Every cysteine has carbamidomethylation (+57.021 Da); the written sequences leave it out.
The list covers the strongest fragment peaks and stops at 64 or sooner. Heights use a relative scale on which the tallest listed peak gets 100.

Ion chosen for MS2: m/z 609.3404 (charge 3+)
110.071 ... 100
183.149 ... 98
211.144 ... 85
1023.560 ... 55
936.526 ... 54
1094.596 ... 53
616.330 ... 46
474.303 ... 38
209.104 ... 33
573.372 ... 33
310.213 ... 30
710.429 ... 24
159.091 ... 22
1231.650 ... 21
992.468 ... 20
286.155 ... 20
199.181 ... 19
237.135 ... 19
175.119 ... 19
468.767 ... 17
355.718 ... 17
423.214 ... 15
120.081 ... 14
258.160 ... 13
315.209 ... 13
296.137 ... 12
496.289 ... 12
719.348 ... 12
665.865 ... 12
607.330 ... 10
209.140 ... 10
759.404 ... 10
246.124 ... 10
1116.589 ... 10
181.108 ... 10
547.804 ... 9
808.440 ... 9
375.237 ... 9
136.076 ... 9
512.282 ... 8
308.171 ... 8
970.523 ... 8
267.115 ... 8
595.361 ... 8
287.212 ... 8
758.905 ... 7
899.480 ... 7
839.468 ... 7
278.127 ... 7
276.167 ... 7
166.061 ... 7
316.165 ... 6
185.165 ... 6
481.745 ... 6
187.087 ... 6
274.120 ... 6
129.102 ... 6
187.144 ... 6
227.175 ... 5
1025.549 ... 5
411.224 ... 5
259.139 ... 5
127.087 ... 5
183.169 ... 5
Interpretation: PLVWVHASPEHVVVTR
Estimated probability: 0.99
Modified residues: none
Elemental formula: C85H132N24O21
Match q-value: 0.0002
From protein: Inter-alpha-trypsin inhibitor heavy chain H4 (ITIH4, Q14624)
Residues: 790-805
Organism: Homo sapiens
Observed mass: 1824.999 Da
Termini: one end was not made by the enzyme
Order not shown by the fragments: P1-L2
Fragment ions: {"110.071": "immonium H", "159.091": "immonium W", "175.119": "y1", "181.108": "int. HA-CO", "183.149": "a2", "209.104": "int. HA", "209.140": "int. VH-CO", "211.144": "b2", "237.135": "int. VH", "258.160": "y2-H2O", "259.139": "y2-NH3", "276.167": "y2", "278.127": "int. HAS-H2O", "286.155": "int. VW", "296.137": "int. HAS", "308.171": "int. VHA", "310.213": "b3", "355.718": "y6++", "375.237": "y3", "423.214": "int. WVH", "468.767": "y8++", "474.303": "y4", "496.289": "b4", "512.282": "y9++", "547.804": "y10++", "573.372": "y5", "595.361": "b5", "607.330": "y11-H2O++", "616.330": "y11++", "665.865": "y12++", "710.429": "y6", "758.905": "y13++", "759.404": "y13++ isotope", "808.440": "y14++", "839.468": "y7", "936.526": "y8", "1023.560": "y9", "1094.596": "y10", "1116.589": "b10", "1231.650": "y11"}

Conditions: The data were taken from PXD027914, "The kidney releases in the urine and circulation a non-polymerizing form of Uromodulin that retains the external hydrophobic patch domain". The sample was obtained from Homo sapiens. Proteins were cut into peptides with trypsin. The data were collected using HCD fragmentation.